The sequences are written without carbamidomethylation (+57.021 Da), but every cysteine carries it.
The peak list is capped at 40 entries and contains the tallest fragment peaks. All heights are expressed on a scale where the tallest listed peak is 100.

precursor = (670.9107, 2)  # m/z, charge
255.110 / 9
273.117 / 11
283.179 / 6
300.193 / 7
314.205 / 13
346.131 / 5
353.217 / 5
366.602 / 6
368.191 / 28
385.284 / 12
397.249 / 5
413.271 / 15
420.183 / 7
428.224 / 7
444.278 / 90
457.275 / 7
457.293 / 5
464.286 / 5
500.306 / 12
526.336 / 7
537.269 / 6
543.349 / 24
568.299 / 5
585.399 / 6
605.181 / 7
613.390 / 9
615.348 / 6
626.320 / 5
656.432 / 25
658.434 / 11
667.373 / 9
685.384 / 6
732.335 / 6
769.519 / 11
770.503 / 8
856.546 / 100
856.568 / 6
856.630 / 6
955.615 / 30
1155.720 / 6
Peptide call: GQSLVSLLVPVTK (prob. 99%)
Mods: none | Backbone bonds with an ion: 8 of 12 | Source protein: Complement C3-like (LOC113097363, A0A6P6PBH0) | Residues: 506-518 | Order taken from the database: G1-Q2, P10-K13
Peak labels:
255.110 / 9 [b3-H2O]
273.117 / 11 [b3]
283.179 / 6 [unknown]
300.193 / 7 [internal SLV]
314.205 / 13 [internal SLL]
346.131 / 5 [unknown]
353.217 / 5 [unknown]
366.602 / 6 [unknown]
368.191 / 28 [b4-H2O]
385.284 / 12 [unknown]
397.249 / 5 [unknown]
413.271 / 15 [internal LVSL]
420.183 / 7 [unknown]
428.224 / 7 [unknown]
444.278 / 90 [y4]
457.275 / 7 [unknown]
457.293 / 5 [unknown]
464.286 / 5 [unknown]
500.306 / 12 [unknown]
526.336 / 7 [y10-NH3^2]
537.269 / 6 [unknown]
543.349 / 24 [y5]
568.299 / 5 [unknown]
585.399 / 6 [unknown]
605.181 / 7 [unknown]
613.390 / 9 [unknown]
615.348 / 6 [unknown]
626.320 / 5 [unknown]
656.432 / 25 [y6]
658.434 / 11 [unknown]
667.373 / 9 [b7-H2O]
685.384 / 6 [b7]
732.335 / 6 [unknown]
769.519 / 11 [y7]
770.503 / 8 [unknown]
856.546 / 100 [y8]
856.568 / 6 [unknown]
856.630 / 6 [unknown]
955.615 / 30 [y9]
1155.720 / 6 [y11]

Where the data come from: For digestion, trypsin was used. Note that the instrument was timsTOF Pro.